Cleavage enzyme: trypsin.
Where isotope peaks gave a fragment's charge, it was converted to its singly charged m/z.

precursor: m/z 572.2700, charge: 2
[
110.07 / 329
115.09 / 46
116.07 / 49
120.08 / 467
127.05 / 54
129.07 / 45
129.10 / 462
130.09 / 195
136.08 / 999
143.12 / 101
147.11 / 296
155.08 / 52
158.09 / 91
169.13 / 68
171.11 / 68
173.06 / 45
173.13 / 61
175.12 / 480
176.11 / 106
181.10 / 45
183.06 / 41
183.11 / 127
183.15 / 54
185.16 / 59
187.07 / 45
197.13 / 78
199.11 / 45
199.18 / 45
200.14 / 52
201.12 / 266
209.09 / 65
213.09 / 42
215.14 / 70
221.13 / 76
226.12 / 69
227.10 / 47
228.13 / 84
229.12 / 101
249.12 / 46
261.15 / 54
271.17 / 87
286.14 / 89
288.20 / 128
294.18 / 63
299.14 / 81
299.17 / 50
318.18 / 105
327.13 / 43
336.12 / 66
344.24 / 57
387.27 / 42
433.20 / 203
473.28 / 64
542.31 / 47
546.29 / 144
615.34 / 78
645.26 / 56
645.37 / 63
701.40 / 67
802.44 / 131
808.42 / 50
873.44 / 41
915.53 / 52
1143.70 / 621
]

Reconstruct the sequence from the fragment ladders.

Precursor record: m/z 572.2700 | charge 2+ | neutral mass 1142.525 Da.

The y series is read from the C-terminus and starts from water plus a proton (19.018):
y1 147.11: +128.09 = K
y2 261.15: +114.04 = N
y3 318.18: +57.03 = G
y4 433.20: +115.02 = tentatively D
y5 546.29: +113.09 = L/I
y7 808.42: +262.13 = a gap consistent with V + Y
Interval from the last y ion to the full peptide (MH+): 335.11 = a gap, not read here

b series from the N-terminal end, starting value H+ (1.007):
b2 173.06: +172.05 = a gap consistent with D + G
b3 336.12: +163.06 = Y

What the steps support is (172.05 Da)Y(262.13 Da)L(115.02 Da)GNK; they leave the rest open. I and L are not distinguished.

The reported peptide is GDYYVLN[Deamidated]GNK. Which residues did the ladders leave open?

172.05 Da is GD, whose residues add up to 172.048.
262.13 Da is YV, whose residues add up to 262.132.
115.02 Da is N[Deamidated], whose residues add up to 115.027.
Total: 1142.524 Da calculated, 1142.525 Da from the precursor.

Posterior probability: 99%
Annotated peaks: [(136.08, "imm(Y)"), (129.10, "y1-H2O"), (147.11, "y1"), (433.20, "y4"), (130.09, "y1-NH3"), (546.29, "y5"), (318.18, "y3"), (286.14, "int. LN[Deamidated]G"), (336.12, "b3"), (261.15, "y2"), (808.42, "y7"), (173.06, "b2")]